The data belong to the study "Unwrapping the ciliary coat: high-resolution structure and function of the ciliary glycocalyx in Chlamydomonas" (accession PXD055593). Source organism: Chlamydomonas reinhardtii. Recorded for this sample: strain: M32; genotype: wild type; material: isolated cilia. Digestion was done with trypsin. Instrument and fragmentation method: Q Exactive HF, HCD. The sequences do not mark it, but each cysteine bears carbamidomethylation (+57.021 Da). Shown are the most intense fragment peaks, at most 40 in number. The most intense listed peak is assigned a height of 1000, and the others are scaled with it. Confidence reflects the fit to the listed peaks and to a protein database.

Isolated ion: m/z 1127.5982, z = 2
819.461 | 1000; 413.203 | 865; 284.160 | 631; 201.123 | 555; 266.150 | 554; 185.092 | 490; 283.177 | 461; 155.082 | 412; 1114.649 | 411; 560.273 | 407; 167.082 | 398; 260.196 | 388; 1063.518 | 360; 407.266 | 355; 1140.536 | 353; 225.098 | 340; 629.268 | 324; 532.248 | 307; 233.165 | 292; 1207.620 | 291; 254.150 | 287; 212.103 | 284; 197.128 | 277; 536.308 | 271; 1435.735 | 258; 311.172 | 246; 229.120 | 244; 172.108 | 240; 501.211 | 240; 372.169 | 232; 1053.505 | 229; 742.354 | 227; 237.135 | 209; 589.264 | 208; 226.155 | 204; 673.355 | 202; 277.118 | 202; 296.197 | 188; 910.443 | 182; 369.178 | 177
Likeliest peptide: DIGPGVYDVHSPVVPSVEFIK (prob. 90%)
Formula: C105H160N24O31 | Explained intensity: 56% | Bonds covered: 7 of 20 | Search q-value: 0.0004 | Order taken from the database: D1-I2, G3-H10, P12-V14, P15-V17, I20-K21
What each peak is:
m/z 819.461: y7
m/z 413.203: internal PSVE
m/z 284.160: internal SPV
m/z 201.123: a2
m/z 266.150: internal SPV-H2O
m/z 1114.649: y10
m/z 560.273: internal PSVEF
m/z 260.196: y2
m/z 407.266: y3
m/z 1140.536: b11
m/z 254.150: internal PGV
m/z 212.103: internal GPG
m/z 536.308: y4
m/z 1435.735: b14
m/z 311.172: internal GPGV
m/z 229.120: b2
m/z 1053.505: b10
m/z 673.355: internal PSVEFI
m/z 296.197: internal PVV